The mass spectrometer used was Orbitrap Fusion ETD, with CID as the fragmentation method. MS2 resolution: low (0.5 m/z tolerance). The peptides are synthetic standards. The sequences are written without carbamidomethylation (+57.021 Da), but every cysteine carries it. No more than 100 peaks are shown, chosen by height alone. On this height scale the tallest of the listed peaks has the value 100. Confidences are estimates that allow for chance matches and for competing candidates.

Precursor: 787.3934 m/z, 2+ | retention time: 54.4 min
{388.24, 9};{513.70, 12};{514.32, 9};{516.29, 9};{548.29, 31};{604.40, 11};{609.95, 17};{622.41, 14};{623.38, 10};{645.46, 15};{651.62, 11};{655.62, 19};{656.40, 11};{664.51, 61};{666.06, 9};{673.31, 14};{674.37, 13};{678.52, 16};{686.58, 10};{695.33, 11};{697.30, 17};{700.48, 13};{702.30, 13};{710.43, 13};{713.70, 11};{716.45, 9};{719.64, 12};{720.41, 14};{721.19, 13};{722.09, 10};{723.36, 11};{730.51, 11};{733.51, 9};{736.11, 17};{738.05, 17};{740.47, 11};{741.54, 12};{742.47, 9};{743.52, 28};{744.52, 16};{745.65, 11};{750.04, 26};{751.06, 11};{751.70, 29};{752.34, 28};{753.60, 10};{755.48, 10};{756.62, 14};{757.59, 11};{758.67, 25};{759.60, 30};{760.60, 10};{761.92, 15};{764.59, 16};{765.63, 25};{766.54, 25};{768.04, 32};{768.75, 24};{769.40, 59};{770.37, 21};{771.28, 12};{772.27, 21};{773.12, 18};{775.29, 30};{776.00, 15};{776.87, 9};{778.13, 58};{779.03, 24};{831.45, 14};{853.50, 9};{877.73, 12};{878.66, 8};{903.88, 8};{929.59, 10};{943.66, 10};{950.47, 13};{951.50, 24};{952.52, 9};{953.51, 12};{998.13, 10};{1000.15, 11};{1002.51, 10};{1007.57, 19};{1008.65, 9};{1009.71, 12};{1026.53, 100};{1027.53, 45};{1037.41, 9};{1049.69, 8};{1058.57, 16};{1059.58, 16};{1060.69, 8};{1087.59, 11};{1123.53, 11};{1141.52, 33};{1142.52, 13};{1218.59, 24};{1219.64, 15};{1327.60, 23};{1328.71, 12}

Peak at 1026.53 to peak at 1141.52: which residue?
A difference of 114.99 is observed; it matches aspartate (D), residue mass 115.03.

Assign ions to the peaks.
516.29: y5, 743.52: y7 +NL, 929.59: y9 +SV, 1026.53: y10 +P, 1141.52: y11 +D, 1327.60: y12 +W, 664.51: y12^2+, 738.05: y13^2+ +F, 548.29: b4, 831.45: b7 +PSV, 1058.57: b9 +NL, 1123.53: y11-H2O, 778.13: parent-H2O^2+, 744.52: y7 isotope, 1027.53: y10 isotope, 1142.52: y11 isotope, 1328.71: y12 isotope

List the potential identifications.
VFWDPSVNLFGHVG
Certainty: very high, 99%

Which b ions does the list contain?
b4, b7 and b9.

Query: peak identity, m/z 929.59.
The signal at m/z 929.59 is annotated y9: the last 9 residues (SVNLFGHVG), charge 1+.

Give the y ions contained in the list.
y5, y7, y9, y10, y11, y12 and y13.